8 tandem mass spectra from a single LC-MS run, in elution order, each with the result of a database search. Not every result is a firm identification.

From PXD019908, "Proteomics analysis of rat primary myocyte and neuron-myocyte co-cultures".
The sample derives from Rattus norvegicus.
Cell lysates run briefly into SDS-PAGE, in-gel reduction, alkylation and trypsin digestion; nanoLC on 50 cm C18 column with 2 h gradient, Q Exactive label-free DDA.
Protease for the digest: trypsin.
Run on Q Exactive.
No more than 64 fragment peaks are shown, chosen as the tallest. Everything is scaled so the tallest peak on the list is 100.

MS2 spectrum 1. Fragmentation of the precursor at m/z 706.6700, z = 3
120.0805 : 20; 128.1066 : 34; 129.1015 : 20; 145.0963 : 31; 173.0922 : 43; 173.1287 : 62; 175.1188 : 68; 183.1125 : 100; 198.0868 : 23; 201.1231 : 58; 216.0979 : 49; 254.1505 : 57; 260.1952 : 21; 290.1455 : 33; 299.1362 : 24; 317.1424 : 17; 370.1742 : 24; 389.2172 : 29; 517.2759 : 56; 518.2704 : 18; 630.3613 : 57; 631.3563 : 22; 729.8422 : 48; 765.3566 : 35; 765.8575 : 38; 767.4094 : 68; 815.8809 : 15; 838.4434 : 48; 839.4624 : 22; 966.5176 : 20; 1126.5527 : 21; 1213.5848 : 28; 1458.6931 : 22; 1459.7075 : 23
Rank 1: VTATNTAGSTSC[Carbamidomethyl]QAHLQVDR selected as M+1 (90%); alternatively VTATN[Deamidated]TAGSTSC[Carbamidomethyl]QAHLQVDR (10%)
Calculated monoisotopic mass: 2115.9967 Da; Explained intensity: 82%; Organism: Rattus norvegicus
Annotated peaks for the first candidate:
| m/z | ion |
|---|---|
| 183.1125 | b(2)-H2O+ |
| 767.4094 | y(6)+ |
| 175.1188 | y(1)+ |
| 173.1287 | a(2)+ |
| 201.1231 | b(2)+ |
| 254.1505 | b(3)-H2O+ |
| 630.3613 | y(5)+ |
| 517.2759 | y(4)+ |
| 216.0979 | internal TN |
| 838.4434 | y(7)+ |
| 729.8422 | y(13)++ |
| 173.0922 | internal TA |
| 765.8575 | y(14)++ iso1 |
| 765.3566 | y(14)++ |
| 290.1455 | y(2)+ |
| 145.0963 | internal TA-CO |
| 389.2172 | y(3)+ |
| 1213.5848 | y(10)+ |
| 1459.7075 | y(13)+ iso1 |
| 198.0868 | internal TN-H2O |
| 1458.6931 | y(13)+ |
| 1126.5527 | y(9)+ |
| 966.5176 | y(8)+ |
| 815.8809 | y(15)++ |

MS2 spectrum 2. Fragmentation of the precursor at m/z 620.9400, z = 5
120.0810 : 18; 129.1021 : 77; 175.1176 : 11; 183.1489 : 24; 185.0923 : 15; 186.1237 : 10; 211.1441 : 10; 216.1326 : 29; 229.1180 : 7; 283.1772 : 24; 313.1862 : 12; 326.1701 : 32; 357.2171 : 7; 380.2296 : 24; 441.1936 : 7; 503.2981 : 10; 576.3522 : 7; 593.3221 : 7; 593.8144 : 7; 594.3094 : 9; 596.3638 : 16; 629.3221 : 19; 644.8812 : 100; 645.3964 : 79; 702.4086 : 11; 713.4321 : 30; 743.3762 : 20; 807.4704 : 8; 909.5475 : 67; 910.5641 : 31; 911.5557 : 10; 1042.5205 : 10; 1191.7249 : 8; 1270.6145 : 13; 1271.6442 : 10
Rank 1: SKPSKPSEPTFALDPIDPPGKPVPLNITR selected as M+2 (90%)
Calculated monoisotopic mass: 3097.6812 Da; Explained intensity: 68%; Organism: Rattus norvegicus
Annotated peaks:
| m/z | ion |
|---|---|
| 644.8812 | y(12)++ |
| 909.5475 | y(8)+ |
| 326.1701 | internal LDP |
| 713.4321 | y(6)+ |
| 216.1326 | b(2)+ |
| 283.1772 | internal PGK |
| 183.1489 | internal PI-CO |
| 380.2296 | internal PPGK |
| 743.3762 | b(14)++ |
| 629.3221 | b(12)++ |
| 120.0810 | imm(F) |
| 596.3638 | y(11)++ |
| 185.0923 | internal PS |
| 313.1862 | b(3)+ |
| 175.1176 | y(1)+ |
| 702.4086 | y(13)++ |
| 186.1237 | y(3)-H2O++ |
| 503.2981 | y(4)+ |
| 211.1441 | internal PI |
| 807.4704 | y(15)++ |
| 1191.7249 | y(11)+ |
| 576.3522 | internal PPGKPV |
| 593.8144 | b(11)++ |
| 357.2171 | y(6)++ |
| 441.1936 | internal DPID |
| 229.1180 | internal LD |

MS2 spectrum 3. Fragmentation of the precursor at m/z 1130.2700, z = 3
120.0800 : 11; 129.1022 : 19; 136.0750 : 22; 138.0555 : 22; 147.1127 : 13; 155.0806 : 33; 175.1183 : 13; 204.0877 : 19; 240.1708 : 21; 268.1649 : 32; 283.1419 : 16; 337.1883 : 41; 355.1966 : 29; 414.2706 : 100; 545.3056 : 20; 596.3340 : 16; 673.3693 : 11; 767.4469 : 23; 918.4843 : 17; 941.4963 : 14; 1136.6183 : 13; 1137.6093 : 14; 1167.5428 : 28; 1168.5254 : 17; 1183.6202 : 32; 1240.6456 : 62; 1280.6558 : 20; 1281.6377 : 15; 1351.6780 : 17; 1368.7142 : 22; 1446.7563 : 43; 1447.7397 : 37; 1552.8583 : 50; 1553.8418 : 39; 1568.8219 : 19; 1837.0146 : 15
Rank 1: GSLGATGELKGPSIGGGLPGISIQGPEGNLQMPGIK selected as M+1 (90%)
Calculated monoisotopic mass: 3386.7868 Da; Explained intensity: 59%; Organism: Rattus norvegicus
Annotated peaks:
| m/z | ion |
|---|---|
| 414.2706 | y(4)+ |
| 1240.6456 | y(12)+ |
| 1552.8583 | b(18)+ |
| 337.1883 | y(6)++ |
| 155.0806 | internal GP |
| 268.1649 | internal GLP |
| 1183.6202 | y(11)+ |
| 355.1966 | internal GPSI |
| 1368.7142 | y(13)+ |
| 545.3056 | y(5)+ |
| 129.1022 | y(1)-H2O+ |
| 1568.8219 | y(15)+ |
| 918.4843 | y(18)++ |
| 1351.6780 | y(13)-NH3+ |
| 283.1419 | internal QGP |
| 1137.6093 | b(13)-H2O+ |
| 147.1127 | y(1)+ |
| 673.3693 | y(6)+ |

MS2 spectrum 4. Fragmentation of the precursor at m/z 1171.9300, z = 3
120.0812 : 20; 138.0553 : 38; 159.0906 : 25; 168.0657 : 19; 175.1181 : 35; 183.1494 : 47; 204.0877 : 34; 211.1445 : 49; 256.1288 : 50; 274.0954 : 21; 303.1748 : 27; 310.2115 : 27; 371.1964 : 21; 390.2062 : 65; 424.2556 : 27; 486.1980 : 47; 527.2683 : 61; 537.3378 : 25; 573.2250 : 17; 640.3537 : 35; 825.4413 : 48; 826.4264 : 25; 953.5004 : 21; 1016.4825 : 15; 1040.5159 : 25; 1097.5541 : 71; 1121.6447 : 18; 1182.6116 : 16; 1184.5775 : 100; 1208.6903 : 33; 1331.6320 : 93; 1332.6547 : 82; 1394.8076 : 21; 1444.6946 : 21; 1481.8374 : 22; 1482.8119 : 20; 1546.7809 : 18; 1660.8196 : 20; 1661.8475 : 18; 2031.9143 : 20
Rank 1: SSVPIVNLKDEVLSPSWDTLFSGSQGQLHSGAR selected as M+2 (85%); alternatively SSVPIVN[Deamidated]LKDEVLSPSWDTLFSGSQGQLHSGAR selected as M+1 (5%)
Calculated monoisotopic mass: 3510.7743 Da; Explained intensity: 70%
Annotated peaks for the first candidate:
| m/z | ion |
|---|---|
| 1184.5775 | y(12)+ |
| 1331.6320 | y(13)+ |
| 1097.5541 | y(11)+ |
| 390.2062 | y(4)+ |
| 527.2683 | y(5)+ |
| 256.1288 | b(3)-H2O+ |
| 211.1445 | internal PI |
| 825.4413 | y(8)+ |
| 486.1980 | internal PSWD |
| 183.1494 | internal PI-CO |
| 175.1181 | y(1)+ |
| 640.3537 | y(6)+ |
| 310.2115 | internal VPI |
| 303.1748 | y(3)+ |
| 424.2556 | internal PIVN |
| 1040.5159 | y(10)+ |
| 159.0906 | imm(W) |
| 537.3378 | internal PIVNL |
| 1481.8374 | b(14)+ |
| 1394.8076 | b(13)+ |
| 953.5004 | y(9)+ |
| 371.1964 | b(4)+ |
| 1660.8196 | y(16)+ |
| 120.0812 | imm(F) |

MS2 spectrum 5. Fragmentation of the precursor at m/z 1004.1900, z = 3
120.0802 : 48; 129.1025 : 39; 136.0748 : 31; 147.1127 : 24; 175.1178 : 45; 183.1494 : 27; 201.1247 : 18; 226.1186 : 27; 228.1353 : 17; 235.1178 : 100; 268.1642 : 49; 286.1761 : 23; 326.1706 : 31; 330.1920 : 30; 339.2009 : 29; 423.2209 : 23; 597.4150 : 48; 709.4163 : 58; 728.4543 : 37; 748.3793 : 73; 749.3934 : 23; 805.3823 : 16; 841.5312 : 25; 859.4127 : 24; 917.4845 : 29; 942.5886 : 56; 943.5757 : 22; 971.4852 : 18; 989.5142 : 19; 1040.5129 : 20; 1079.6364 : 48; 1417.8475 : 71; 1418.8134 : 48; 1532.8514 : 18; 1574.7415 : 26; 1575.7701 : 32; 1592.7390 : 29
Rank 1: HPLDEVNLASC[Carbamidomethyl]QLDPAGLHTLMPVLLR selected as M+1 (90%)
Calculated monoisotopic mass: 3008.5576 Da; Explained intensity: 57%; Organism: Rattus norvegicus
Annotated peaks:
| m/z | ion |
|---|---|
| 235.1178 | b(2)+ |
| 1417.8475 | y(13)+ |
| 709.4163 | y(13)++ |
| 942.5886 | y(8)+ |
| 1079.6364 | y(9)+ |
| 597.4150 | y(5)+ |
| 175.1178 | y(1)+ |
| 728.4543 | y(6)+ |
| 326.1706 | internal PLD |
| 330.1920 | b(3)-H2O+ |
| 1592.7390 | b(14)+ |
| 339.2009 | internal PAGL |
| 226.1186 | internal PAG |
| 1574.7415 | b(14)-H2O+ |
| 841.5312 | y(7)+ |
| 989.5142 | b(9)+ |
| 1532.8514 | y(14)+ |
| 971.4852 | b(9)-H2O+ |
| 228.1353 | internal NL |
| 805.3823 | b(7)+ |

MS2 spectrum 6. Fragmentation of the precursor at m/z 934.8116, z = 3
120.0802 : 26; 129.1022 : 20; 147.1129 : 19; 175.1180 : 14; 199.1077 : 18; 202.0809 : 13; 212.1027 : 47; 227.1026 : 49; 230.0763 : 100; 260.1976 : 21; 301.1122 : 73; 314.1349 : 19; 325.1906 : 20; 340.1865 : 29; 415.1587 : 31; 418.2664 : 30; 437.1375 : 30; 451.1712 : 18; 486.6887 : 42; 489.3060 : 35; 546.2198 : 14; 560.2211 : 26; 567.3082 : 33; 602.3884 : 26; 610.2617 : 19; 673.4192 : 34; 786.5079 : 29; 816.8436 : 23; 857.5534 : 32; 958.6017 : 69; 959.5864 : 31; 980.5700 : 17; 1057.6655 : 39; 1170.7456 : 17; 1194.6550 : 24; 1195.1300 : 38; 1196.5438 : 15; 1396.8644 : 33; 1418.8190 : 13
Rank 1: NDANPETHAFVTSPEIVTALAIAGTLK with a sodium ion in place of a proton (+21.982 Da); the site is not settled (90%)
Organism: Rattus norvegicus
Annotated peaks:
| m/z | ion |
|---|---|
| 230.0763 | b(2)+ |
| 301.1122 | b(3)+ |
| 958.6017 | y(10)+ |
| 227.1026 | internal PE |
| 212.1027 | internal NP |
| 486.6887 | b(9)++ |
| 1057.6655 | y(11)+ |
| 489.3060 | y(5)+ |
| 673.4192 | y(7)+ |
| 1396.8644 | y(14)+ |
| 857.5534 | y(9)+ |
| 415.1587 | b(4)+ |
| 418.2664 | y(4)+ |
| 340.1865 | internal PEI |
| 786.5079 | y(8)+ |
| 120.0802 | imm(F) |
| 560.2211 | b(10)++ |
| 602.3884 | y(6)+ |
| 1194.6550 | y(23)++ |
| 816.8436 | b(15)++ |
| 260.1976 | y(2)+ |
| 129.1022 | y(1)-H2O+ |
| 314.1349 | internal SPE |
| 147.1129 | y(1)+ |
| 451.1712 | b(8)++ |
| 199.1077 | internal PE-CO |
| 1170.7456 | y(12)+ |
| 202.0809 | a(2)+ |

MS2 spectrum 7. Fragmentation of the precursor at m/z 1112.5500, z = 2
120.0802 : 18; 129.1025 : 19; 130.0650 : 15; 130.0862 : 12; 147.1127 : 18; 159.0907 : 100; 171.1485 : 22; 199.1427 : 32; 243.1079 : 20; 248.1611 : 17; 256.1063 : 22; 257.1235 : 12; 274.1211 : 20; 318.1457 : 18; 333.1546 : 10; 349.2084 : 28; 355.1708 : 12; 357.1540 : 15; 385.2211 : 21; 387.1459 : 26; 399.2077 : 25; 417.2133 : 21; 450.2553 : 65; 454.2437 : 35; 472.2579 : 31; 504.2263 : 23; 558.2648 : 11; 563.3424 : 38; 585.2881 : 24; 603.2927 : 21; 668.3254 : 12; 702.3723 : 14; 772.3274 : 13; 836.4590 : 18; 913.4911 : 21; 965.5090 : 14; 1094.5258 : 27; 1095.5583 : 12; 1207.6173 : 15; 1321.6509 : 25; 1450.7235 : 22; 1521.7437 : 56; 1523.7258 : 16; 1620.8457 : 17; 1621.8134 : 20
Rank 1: VVWSMVAENLEEC[Carbamidomethyl]IITTTK selected as M+1 (99%)
Calculated monoisotopic mass: 2222.0963 Da; Explained intensity: 73%; Organism: Rattus norvegicus
Annotated peaks:
| m/z | ion |
|---|---|
| 159.0907 | imm(W) |
| 450.2553 | y(4)+ |
| 1521.7437 | y(13)+ |
| 563.3424 | y(5)+ |
| 454.2437 | b(4)-H2O+ |
| 199.1427 | b(2)+ |
| 472.2579 | b(4)+ |
| 349.2084 | y(3)+ |
| 1094.5258 | y(9)+ |
| 1321.6509 | y(11)+ |
| 585.2881 | b(5)-H2O+ |
| 504.2263 | internal VWSM |
| 1450.7235 | y(12)+ |
| 171.1485 | a(2)+ |
| 256.1063 | internal WS-H2O |
| 385.2211 | b(3)+ |
| 603.2927 | b(5)+ |
| 274.1211 | internal WS |
| 129.1025 | y(1)-H2O+ |
| 147.1127 | y(1)+ |
| 318.1457 | internal SMV |
| 836.4590 | y(7)+ |
| 248.1611 | y(2)+ |
| 1620.8457 | y(14)+ |
| 1207.6173 | y(10)+ |
| 965.5090 | y(8)+ |
| 702.3723 | b(6)+ |
| 130.0862 | y(1)-NH3+ |

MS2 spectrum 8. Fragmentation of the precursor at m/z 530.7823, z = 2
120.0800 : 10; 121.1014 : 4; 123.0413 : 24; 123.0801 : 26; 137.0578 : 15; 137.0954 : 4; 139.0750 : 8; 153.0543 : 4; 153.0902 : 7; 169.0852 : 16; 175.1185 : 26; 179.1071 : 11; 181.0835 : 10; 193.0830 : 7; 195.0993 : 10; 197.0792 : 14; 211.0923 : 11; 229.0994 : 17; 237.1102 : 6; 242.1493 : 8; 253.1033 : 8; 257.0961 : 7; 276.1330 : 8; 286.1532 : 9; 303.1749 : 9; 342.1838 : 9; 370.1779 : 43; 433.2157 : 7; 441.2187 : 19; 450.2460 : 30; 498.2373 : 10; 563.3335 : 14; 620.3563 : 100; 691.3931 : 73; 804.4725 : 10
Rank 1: C[Pyro-carbamidomethyl]LLAGLFQR (75%)
Annotated peaks:
| m/z | ion |
|---|---|
| 620.3563 | y(5)+ |
| 691.3931 | y(6)+ |
| 370.1779 | b(3)+ |
| 450.2460 | y(3)+ |
| 175.1185 | y(1)+ |
| 441.2187 | b(4)+ |
| 229.0994 | a(2)+ |
| 563.3335 | y(4)+ |
| 120.0800 | imm(F) |
| 804.4725 | y(7)+ |
| 498.2373 | b(5)+ |
| 286.1532 | y(2)-NH3+ |
| 303.1749 | y(2)+ |
| 342.1838 | a(3)+ |
| 276.1330 | internal FQ |
| 242.1493 | internal LAG |
| 257.0961 | b(2)+ |
| 433.2157 | y(3)-NH3+ |